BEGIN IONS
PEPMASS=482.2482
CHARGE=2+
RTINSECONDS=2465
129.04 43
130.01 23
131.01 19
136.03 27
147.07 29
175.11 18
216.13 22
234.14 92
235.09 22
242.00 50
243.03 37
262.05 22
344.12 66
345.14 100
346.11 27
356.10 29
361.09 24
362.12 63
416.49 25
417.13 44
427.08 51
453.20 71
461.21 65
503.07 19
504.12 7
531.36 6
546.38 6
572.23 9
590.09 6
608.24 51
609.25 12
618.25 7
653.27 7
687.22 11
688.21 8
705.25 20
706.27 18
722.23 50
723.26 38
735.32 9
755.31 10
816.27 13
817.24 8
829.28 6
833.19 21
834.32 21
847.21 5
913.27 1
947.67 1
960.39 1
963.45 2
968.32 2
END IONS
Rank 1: [Acetyl]-AQNFVQSK (very high)
Formula: C42H66N12O14
Calculated monoisotopic mass: 962.4821 Da
Precursor mass error: -0.3 ppm
Precursor neutral mass: 962.482 Da
Order taken from the database: A1-Q2
Fragment matches: 147.07 (y1), 234.14 (y2), 362.12 (y3), 461.21 (y4), 608.24 (y5), 722.23 (y6), 242.00 (b2), 356.10 (b3), 503.07 (b4), 129.04 (y1-H2O), 216.13 (y2-H2O), 344.12 (y3-H2O), 345.14 (y3-NH3), 705.25 (y6-NH3), 504.12 (b4 isotope), 609.25 (y5 isotope)

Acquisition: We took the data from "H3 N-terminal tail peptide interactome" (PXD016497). Organism: Xenopus laevis. Proteins were digested with trypsin. Fragmentation by HCD; spectra measured on Orbitrap Fusion. The fragment scans are low resolution (about ±0.5 m/z).